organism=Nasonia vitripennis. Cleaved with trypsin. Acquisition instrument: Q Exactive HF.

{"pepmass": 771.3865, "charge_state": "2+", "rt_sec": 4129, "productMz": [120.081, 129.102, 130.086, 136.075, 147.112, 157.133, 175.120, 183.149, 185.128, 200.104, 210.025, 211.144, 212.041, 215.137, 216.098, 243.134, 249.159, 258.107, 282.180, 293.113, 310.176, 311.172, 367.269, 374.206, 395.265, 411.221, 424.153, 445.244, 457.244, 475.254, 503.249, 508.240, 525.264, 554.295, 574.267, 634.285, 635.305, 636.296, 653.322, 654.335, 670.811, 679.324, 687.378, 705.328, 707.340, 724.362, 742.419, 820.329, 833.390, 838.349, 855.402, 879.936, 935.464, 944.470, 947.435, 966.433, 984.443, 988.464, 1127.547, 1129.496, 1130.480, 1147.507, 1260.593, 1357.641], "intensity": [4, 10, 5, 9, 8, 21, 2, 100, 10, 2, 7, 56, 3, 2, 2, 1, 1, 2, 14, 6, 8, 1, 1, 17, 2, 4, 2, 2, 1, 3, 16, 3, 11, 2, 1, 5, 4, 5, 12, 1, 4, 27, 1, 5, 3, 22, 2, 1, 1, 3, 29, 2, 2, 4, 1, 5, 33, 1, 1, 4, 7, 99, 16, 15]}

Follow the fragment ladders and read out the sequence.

Neutral precursor mass: 1540.758 Da, from m/z 771.3865 at charge 2+.

y series, read from the C-terminus, starting from water plus a proton (19.018):
y1 147.112: +128.094 = K
y2 310.176: +163.064 = Y
y3 411.221: +101.045 = T
y4 525.264: +114.043 = N
y5 653.322: +128.058 = Q
y6 724.362: +71.040 = A
y7 855.402: +131.040 = M
y8 984.443: +129.041 = E
y9 1147.507: +163.064 = Y
y10 1260.593: +113.086 = L/I
y11 1357.641: +97.048 = P
Interval from the last y ion to the full peptide (MH+): 184.12 = tentatively A + L/I, order unknown

We read the b series from the N-terminus, starting from a proton (1.007):
b2 185.128: +184.121 = tentatively A + L/I, order unknown
b3 282.180: +97.052 = P
b4 395.265: +113.085 = L/I
b6 687.378: +292.113 = tentatively E + Y, order unknown

Partial sequence: {184.121}PLYEMAQNTYK. Mass does not tell L from I, so L stands for either.

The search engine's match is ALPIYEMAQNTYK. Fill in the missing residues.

Gap 184.121 -> AL (184.121)
Whole peptide: calculated 1540.760 Da, measured 1540.758.

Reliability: near certain
Peak annotations: [(129.102, "y1-H2O"), (130.086, "y1-NH3"), (136.075, "immonium Y"), (147.112, "y1"), (157.133, "a2"), (183.149, "internal LP-CO"), (185.128, "b2"), (200.104, "internal AQ"), (211.144, "internal LP"), (216.098, "internal NT"), (282.180, "b3"), (293.113, "internal YE"), (310.176, "y2"), (367.269, "a4"), (374.206, "internal PIY"), (395.265, "b4"), (411.221, "y3"), (424.153, "internal YEM"), (503.249, "internal PIYE"), (508.240, "y4-NH3"), (525.264, "y4"), (634.285, "internal PIYEM"), (636.296, "y5-NH3"), (653.322, "y5"), (670.811, "y11-NH3^2"), (679.324, "y11^2"), (687.378, "b6"), (705.328, "internal PIYEMA"), (707.340, "y6-NH3"), (724.362, "y6"), (855.402, "y7"), (966.433, "y8-H2O"), (984.443, "y8"), (1129.496, "y9-H2O"), (1130.480, "y9-NH3"), (1147.507, "y9"), (1260.593, "y10"), (1357.641, "y11")]